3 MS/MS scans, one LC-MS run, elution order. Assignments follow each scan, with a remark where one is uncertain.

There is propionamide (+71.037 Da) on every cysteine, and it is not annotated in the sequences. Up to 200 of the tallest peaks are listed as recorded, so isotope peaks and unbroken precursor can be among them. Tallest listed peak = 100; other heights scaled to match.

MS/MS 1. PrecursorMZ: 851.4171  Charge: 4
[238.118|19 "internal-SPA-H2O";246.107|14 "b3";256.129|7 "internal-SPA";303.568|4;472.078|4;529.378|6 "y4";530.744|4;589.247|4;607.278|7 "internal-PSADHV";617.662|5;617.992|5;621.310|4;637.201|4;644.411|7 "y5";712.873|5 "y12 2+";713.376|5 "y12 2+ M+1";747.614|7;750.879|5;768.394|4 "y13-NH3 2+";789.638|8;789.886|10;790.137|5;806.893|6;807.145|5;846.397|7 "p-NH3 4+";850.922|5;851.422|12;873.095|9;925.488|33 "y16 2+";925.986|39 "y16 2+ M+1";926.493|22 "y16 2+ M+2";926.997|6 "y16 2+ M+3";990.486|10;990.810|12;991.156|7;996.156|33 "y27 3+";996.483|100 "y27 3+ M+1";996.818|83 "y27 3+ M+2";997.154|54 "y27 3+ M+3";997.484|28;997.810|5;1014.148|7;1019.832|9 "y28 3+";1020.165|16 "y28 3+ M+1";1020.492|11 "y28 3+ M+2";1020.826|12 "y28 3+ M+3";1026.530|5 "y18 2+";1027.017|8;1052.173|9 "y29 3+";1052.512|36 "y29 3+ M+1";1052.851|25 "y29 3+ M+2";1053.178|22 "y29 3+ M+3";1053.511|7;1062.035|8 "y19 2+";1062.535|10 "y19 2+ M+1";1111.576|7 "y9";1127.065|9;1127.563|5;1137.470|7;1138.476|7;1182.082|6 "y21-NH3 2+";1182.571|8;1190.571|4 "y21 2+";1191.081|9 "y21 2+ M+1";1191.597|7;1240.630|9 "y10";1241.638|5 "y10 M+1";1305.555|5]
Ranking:
  TGSPAPSADHVQEASDPSLQALESHQDDILKR picked at isotope +3, probability 0.85
  other, probability 0.15
Chemical formula: C142H227N43O54
Calculated monoisotopic mass: 3398.6339 Da
From protein: Aminoacyl tRNA synthase complex-interacting multifunctional protein 2 (AIMP2, Q0II26)

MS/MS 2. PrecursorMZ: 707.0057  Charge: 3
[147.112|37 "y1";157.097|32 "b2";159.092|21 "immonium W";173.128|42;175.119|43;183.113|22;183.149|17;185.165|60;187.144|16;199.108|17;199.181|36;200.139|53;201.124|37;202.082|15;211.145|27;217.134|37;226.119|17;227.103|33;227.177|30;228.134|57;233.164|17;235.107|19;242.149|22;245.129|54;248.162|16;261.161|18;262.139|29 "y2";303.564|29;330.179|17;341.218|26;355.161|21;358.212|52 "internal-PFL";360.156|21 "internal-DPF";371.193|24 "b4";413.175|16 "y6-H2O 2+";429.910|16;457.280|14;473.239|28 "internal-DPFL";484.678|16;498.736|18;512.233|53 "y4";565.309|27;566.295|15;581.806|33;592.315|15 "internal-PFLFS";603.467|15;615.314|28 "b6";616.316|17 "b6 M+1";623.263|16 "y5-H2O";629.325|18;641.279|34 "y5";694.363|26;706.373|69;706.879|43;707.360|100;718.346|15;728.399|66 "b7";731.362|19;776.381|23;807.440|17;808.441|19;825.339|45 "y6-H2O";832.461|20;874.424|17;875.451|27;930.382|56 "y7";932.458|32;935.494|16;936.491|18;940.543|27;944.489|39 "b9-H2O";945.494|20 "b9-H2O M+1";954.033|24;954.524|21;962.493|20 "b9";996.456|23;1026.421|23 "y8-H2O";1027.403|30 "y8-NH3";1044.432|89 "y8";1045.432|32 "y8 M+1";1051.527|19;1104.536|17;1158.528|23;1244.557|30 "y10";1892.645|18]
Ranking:
  VGVDPFLFSINSW[Oxidation]ESYDK, probability 0.75
  other, probability 0.25

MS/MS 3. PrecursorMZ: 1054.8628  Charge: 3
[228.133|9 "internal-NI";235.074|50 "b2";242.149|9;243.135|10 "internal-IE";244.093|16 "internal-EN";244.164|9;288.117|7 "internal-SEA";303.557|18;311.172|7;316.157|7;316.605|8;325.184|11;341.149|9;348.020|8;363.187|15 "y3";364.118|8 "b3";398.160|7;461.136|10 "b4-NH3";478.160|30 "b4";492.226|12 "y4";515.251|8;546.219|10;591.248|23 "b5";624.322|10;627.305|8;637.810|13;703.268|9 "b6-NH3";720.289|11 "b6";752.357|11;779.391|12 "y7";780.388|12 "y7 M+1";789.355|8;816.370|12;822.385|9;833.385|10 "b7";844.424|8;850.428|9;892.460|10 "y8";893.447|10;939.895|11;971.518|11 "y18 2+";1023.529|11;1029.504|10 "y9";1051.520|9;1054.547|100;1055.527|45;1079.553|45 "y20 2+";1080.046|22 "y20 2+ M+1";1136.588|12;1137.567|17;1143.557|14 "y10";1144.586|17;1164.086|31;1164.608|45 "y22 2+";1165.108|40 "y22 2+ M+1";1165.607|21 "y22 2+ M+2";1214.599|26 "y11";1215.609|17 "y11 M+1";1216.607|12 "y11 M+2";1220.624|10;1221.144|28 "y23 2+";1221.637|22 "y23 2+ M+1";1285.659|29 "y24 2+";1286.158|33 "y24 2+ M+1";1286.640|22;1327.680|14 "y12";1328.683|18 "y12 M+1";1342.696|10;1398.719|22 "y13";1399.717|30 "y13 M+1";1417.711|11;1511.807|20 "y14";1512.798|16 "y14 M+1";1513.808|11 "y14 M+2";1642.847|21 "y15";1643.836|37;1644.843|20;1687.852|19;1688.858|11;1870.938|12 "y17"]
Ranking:
  SM[Oxidation]ENIELGLSEAQ[Deamidated]VMLALANHLSTVESEK picked at isotope +2, probability 0.50
  SM[Oxidation]ENIELGLSEAQVMLALANHLSTVESEK picked at isotope +3, probability 0.40
From protein: Kinesin light chain 4 (KLC4, Q2HJJ0)

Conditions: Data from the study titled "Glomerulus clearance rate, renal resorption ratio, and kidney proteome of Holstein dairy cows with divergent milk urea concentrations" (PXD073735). Sample origin: Bos taurus. Conditions of this sample: strain: German Holstein; material: kidney cortex and medulla; medium: total mixed ration, 15% crude protein. Cleaved with trypsin. Data were collected on Q Exactive HF.